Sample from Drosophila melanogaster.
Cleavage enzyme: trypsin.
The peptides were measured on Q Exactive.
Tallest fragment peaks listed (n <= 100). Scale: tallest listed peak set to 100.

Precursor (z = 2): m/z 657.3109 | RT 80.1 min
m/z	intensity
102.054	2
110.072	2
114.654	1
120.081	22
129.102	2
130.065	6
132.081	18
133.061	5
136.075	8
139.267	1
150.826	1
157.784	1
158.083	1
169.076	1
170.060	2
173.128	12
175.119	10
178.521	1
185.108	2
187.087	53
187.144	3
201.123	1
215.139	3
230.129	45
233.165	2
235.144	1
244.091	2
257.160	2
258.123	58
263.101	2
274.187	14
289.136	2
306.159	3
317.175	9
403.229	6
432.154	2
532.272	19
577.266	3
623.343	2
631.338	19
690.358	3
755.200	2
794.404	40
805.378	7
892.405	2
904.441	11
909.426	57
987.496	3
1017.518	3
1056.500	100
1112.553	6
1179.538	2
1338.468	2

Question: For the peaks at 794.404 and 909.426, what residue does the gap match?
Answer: The gap is 115.022, which matches aspartate (D), residue mass 115.027.

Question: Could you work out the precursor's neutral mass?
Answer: Neutral mass: 1312.607 Da; formula: (m/z − 1.00728) × 2.

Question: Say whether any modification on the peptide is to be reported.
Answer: No, there is none to report.

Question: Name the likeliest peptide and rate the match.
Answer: AWFDYVEEVR
Conf.: secure

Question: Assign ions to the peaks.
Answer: 102.054: imm(E), 120.081: imm(F), 136.075: imm(Y), 175.119: y1, 230.129: a2, 257.160: y2-NH3, 258.123: b2, 263.101: int FD, 274.187: y2, 403.229: y3, 532.272: y4, 631.338: y5, 794.404: y6, 892.405: y7-NH3, 909.426: y7, 1056.500: y8

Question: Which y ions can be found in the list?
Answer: y1, y2, y3, y4, y5, y6, y7 and y8.

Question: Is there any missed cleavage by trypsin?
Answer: Count: 0.

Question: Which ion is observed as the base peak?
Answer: m/z 1056.500: y8, the last 8 residues (FDYVEEVR), charge 1+.